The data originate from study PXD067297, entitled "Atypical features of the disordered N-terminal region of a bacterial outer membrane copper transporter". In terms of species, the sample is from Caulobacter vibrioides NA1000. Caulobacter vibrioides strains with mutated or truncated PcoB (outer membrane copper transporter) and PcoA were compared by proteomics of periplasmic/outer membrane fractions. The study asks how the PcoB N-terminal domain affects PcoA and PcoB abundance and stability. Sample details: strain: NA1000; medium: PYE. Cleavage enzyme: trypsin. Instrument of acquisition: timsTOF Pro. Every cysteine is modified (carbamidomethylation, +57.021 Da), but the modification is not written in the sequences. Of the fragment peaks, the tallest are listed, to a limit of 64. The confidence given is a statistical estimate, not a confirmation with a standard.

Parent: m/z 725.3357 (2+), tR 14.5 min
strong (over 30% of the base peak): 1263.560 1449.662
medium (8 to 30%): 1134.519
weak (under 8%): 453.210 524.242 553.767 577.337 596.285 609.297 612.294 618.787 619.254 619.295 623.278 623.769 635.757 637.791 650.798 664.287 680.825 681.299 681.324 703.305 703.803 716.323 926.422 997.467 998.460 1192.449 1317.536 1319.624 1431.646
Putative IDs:
1) EPIRDDAEAHEPA (90%)
PTMs: none; Elemental formula: C60H92N18O24; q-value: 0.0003; Protein's organism: Caulobacter vibrioides; Observed mass: 1448.657 Da; Stretches of unproven order: E1-E8, P12-A13
Assigned peaks: y4 = 453.21, y5 = 524.24, b8 = 926.42, b9 = 997.47, b10 = 1134.52, b11 = 1263.56, b11-H2O²⁺ = 623.28, b11-NH3²⁺ = 623.77, p-H2O²⁺ = 716.32, p = 1449.66